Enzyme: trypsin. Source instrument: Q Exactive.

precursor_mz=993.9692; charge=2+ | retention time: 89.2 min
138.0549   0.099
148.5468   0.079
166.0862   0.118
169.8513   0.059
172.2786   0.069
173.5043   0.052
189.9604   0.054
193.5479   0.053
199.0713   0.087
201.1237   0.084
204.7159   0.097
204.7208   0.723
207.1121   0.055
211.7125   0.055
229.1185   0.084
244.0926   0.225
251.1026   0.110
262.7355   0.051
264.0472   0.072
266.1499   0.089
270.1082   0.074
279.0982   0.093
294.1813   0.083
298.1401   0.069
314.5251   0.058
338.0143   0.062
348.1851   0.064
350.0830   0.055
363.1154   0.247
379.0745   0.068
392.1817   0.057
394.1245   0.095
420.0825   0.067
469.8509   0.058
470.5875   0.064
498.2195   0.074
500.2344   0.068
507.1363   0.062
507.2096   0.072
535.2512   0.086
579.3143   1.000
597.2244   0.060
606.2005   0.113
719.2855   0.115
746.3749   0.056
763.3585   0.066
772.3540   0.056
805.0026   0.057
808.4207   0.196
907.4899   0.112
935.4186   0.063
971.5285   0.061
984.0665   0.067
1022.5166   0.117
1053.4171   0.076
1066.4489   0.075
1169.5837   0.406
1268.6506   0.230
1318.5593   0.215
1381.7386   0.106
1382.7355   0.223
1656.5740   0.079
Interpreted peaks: 294.18 = y2 +FK, 579.31 = y5 +PST, 808.42 = y7 +TQ, 907.49 = y8 +V, 1022.52 = y9 +D, 1169.58 = y10 +F, 1268.65 = y11 +V, 1381.74 = y12 +L, 507.14 = b4, 606.20 = b5 +V, 719.29 = b6 +L
Proposed peptides:
1) ADC[+57.0215]C[+57.0215]VLVFDVTQPSTFK	near certain, 99%
Mods: carbamidomethylation on C3 and carbamidomethylation on C4 | Formula: C87H135N21O28S2 | Calculated mass: 1985.9227 Da | Intensity explained: 34% | Backbone bonds with an ion: 9 of 16 | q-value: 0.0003 | Neutral mass: 1985.924 Da | Specificity: one end was not made by the enzyme